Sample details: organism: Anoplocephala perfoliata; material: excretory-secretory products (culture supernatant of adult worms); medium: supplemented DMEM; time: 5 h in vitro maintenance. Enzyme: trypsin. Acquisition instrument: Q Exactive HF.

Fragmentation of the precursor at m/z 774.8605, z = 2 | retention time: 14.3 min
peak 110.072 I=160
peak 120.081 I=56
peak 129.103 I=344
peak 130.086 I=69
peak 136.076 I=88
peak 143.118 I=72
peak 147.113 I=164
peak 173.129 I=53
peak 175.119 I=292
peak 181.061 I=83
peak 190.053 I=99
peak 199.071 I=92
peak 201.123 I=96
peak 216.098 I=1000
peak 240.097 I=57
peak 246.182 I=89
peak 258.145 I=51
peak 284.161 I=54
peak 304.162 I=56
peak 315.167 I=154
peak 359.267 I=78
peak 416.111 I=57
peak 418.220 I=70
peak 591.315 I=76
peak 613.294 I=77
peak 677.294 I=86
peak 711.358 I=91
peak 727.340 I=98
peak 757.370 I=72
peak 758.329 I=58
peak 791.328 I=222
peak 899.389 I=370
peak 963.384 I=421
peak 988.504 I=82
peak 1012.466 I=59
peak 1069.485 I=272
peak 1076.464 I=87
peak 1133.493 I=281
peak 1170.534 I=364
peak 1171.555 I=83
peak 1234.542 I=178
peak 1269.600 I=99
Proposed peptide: SQVTGLGDNPEM[Oxidation]ER (strong)
PTMs: oxidation on M12
Formula: C61H101N19O26S
Calculated mass: 1547.6886 Da
Bonds covered: 8 of 13
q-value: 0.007
Neutral mass: 1547.706 Da
Order not fixed by the main ion series: S1-Q2, G7-N9, P10-M12
Assignments: 175.119: y1, 304.162: y2, 677.294: y5, 963.384: y8, 1076.464: y9, 1133.493: y10, 1234.542: y11, 216.098: b2, 315.167: b3, 613.294: y5-CH4SO, 727.340: y6-CH4SO, 899.389: y8-CH4SO, 1012.466: y9-CH4SO, 1069.485: y10-CH4SO, 1170.534: y11-CH4SO, 1269.600: y12-CH4SO, 199.071: b2-NH3, 173.129: int. VT-CO, 201.123: int. VT, 258.145: int. VTG